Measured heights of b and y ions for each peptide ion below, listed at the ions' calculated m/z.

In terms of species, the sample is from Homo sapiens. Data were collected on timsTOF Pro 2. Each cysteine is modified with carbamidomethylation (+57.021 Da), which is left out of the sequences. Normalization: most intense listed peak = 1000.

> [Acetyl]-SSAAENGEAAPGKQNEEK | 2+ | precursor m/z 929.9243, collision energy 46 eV
- 488.199(1000) "b5"
- 602.242(537) "b6"
- 659.263(716) "b7"
- 788.306(432) "b8"
- 859.343(505) "b9"
- 929.469(421) "y8"
- 1000.506(748) "y9"
- 1371.650(516) "y13"
- 1454.651(347) "b15"

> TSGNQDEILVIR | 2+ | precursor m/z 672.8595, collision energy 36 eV
- 288.203(1000) "y2"
- 360.151(819) "b4"
- 387.271(502) "y3"
- 488.210(270) "b5"
- 500.355(465) "y4"
- 603.237(386) "b6"
- 613.440(298) "y5"
- 732.279(251) "b7"
- 742.482(465) "y6"
- 845.364(158) "b8"
- 857.509(540) "y7"
- 958.448(302) "b9"
- 985.568(340) "y8"
- 1057.516(284) "b10"
- 1099.611(260) "y9"
- 1156.632(274) "y10"
- 1170.600(251) "b11"
- 1243.664(107) "y11"

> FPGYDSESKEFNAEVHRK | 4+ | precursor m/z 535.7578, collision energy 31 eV
- 245.128(284) "b2"
- 427.236(1000) "y7++"
- 440.273(568) "y3"
- 539.341(367) "y4"
- 565.291(621) "y9++"
- 570.746(426) "b10++"
- 580.240(183) "b5"
- 629.339(249) "y10++"
- 667.272(325) "b6"
- 668.384(302) "y5"
- 672.855(308) "y11++"
- 701.302(627) "b12++"
- 737.376(503) "y12++"
- 739.421(142) "y6"
- 780.892(722) "y13++"
- 838.405(432) "y14++"
- 853.464(302) "y7"
- 883.347(278) "b8"
- 919.937(562) "y15++"
- 948.448(586) "y16++"
- 1000.532(296) "y8"
- 1011.442(355) "b9"
- 1129.575(59) "y9"

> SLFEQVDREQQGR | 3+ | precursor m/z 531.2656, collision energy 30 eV
- 348.192(228) "b3"
- 387.204(296) "y6++"
- 444.718(259) "y7++"
- 488.248(127) "b8++"
- 488.258(208) "y4"
- 494.252(282) "y8++"
- 558.281(346) "y9++"
- 622.803(535) "y10++"
- 696.337(1000) "y11++"
- 752.879(318) "y12++"

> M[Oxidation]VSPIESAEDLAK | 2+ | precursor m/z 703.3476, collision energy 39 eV
- 247.111(421) "b2"
- 331.234(555) "y3"
- 334.143(659) "b3"
- 431.196(408) "b4"
- 544.280(354) "b5"
- 575.304(750) "y5"
- 646.341(195) "y6"
- 673.323(360) "b6"
- 733.373(323) "y7"
- 862.415(530) "y8"
- 975.499(305) "y9"
- 1072.552(1000) "y10"
- 1159.584(500) "y11"

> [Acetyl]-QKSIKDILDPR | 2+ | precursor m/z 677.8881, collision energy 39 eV
- 299.171(435) "b2"
- 386.203(522) "b3"
- 499.287(469) "b4"
- 627.382(687) "b5"
- 728.394(1000) "y6"
- 856.489(800) "y7"
- 969.573(609) "y8"
- 1056.605(931) "y9"

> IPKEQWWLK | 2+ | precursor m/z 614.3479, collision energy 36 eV
- 446.276(943) "y3"
- 596.340(700) "b5"
- 760.414(986) "y5"
- 782.420(1000) "b6"
- 889.457(628) "y6"
- 1017.552(600) "y7"
- 1114.604(686) "y8"

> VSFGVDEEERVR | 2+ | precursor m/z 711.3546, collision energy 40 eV
- 274.187(210) "y2"
- 391.198(453) "b4"
- 430.288(1000) "y3"
- 490.266(403) "b5"
- 559.331(354) "y4"
- 605.293(392) "b6"
- 688.374(282) "y5"
- 817.416(425) "y6"
- 932.443(370) "y7"
- 992.421(55) "b9"
- 1031.512(138) "y8"
- 1088.533(525) "y9"

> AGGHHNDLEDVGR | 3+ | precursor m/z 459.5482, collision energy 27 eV
- 331.209(938) "y3"
- 345.141(832) "b7++"
- 446.236(602) "y4"
- 460.205(372) "b5"
- 523.718(726) "b10++"
- 575.278(991) "y5"
- 596.279(717) "y10++"
- 624.789(743) "y11++"
- 653.300(761) "y12++"
- 688.362(1000) "y6"
- 689.275(345) "b7"
- 802.359(442) "b8"
- 803.389(496) "y7"
- 917.432(655) "y8"
- 1054.491(327) "y9"

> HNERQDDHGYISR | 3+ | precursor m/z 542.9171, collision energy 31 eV
- 262.151(779) "y2"
- 366.693(726) "y6++"
- 375.235(593) "y3"
- 390.673(372) "b6++"
- 424.206(832) "y7++"
- 448.186(929) "b7++"
- 516.716(912) "b8++"
- 537.253(487) "b4"
- 538.298(540) "y4"
- 545.226(779) "b9++"
- 595.320(788) "y5"
- 623.800(655) "y10++"
- 626.758(699) "b10++"
- 688.321(974) "y11++"
- 732.379(442) "y6"
- 745.343(717) "y12++"
- 780.338(540) "b6"
- 847.406(407) "y7"
- 895.365(1000) "b7"
- 962.433(381) "y8"
- 1090.491(478) "y9"

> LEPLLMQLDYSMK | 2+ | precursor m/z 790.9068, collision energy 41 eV
- 243.134(445) "b2"
- 278.153(203) "y2"
- 340.187(417) "b3"
- 365.185(231) "y3"
- 453.271(297) "b4"
- 528.249(269) "y4"
- 566.355(428) "b5"
- 643.276(253) "y5"
- 697.395(286) "b6"
- 756.360(412) "y6"
- 825.454(319) "b7"
- 884.418(819) "y7"
- 938.538(319) "b8"
- 1015.459(912) "y8"
- 1128.543(1000) "y9"
- 1241.627(379) "y10"
- 1338.680(264) "y11"

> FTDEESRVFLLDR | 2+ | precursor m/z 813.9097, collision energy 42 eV
- 403.230(1000) "y3"
- 493.193(848) "b4"
- 516.314(552) "y4"
- 622.235(408) "b5"
- 663.382(544) "y5"
- 709.268(712) "b6"
- 762.451(480) "y6"
- 1224.589(336) "b10"

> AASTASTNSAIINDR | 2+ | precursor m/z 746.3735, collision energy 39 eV
- 290.146(854) "y2"
- 331.161(506) "b4"
- 402.198(629) "b5"
- 404.189(652) "y3"
- 517.273(989) "y4"
- 590.278(449) "b7"
- 630.357(1000) "y5"
- 701.394(562) "y6"
- 704.321(259) "b8"
- 788.426(989) "y7"
- 791.353(955) "b9"
- 902.469(854) "y8"
- 975.474(865) "b11"
- 1003.517(742) "y9"
- 1088.558(483) "b12"
- 1090.549(697) "y10"
- 1161.586(854) "y11"
- 1262.634(449) "y12"
- 1317.628(629) "b14"
- 1349.666(281) "y13"